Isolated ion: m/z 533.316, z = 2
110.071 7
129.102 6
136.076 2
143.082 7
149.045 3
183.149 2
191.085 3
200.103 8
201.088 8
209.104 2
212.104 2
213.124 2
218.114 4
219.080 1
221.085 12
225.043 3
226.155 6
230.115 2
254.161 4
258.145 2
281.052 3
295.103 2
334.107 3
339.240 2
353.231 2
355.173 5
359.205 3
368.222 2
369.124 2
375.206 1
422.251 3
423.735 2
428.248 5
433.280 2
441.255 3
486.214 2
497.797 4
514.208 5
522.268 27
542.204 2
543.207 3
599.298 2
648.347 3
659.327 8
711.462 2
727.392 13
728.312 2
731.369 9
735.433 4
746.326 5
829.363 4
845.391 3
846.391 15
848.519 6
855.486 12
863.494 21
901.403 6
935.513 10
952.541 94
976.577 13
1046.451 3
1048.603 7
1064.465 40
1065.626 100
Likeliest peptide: IPKKLMHQA
Estimated probability: 99%
Chemical formula: C48H84N14O11S
Calculated monoisotopic mass: 1064.6165 Da
Interpreted peaks:
  110.071 imm(H)
  183.149 a2
  200.103 y2-H2O
  201.088 y2-NH3
  218.114 y2
  339.240 b3
  355.173 y3
  428.248 y7^2
  486.214 y4
  599.298 y5
  711.462 b6
  727.392 y6
  735.433 int. PKKLMH
  848.519 b7
  855.486 y7
  935.513 y8-NH3
  952.541 y8
  976.577 b8
  1065.626 prec
Apparently also in the isolation window: SMDAHPSRY/2 at m/z 532.24, with b2 219.080, b3 334.107, y4 522.268, b5 542.204, y5 659.327, y7 845.391

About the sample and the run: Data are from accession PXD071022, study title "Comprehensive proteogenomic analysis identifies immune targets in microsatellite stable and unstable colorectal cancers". Sample species: Homo sapiens. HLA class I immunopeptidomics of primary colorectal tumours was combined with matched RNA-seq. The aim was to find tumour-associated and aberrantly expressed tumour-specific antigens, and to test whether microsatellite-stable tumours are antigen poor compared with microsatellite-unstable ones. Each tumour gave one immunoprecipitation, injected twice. The sample: material: primary tumor tissue (large intestine); clinical group: mucinous adenocarcinoma; extract: HLA class I peptides (W6/32 immunoprecipitation). Note that the peptides were measured with no protease digestion. Spectra were acquired on Orbitrap Ascend.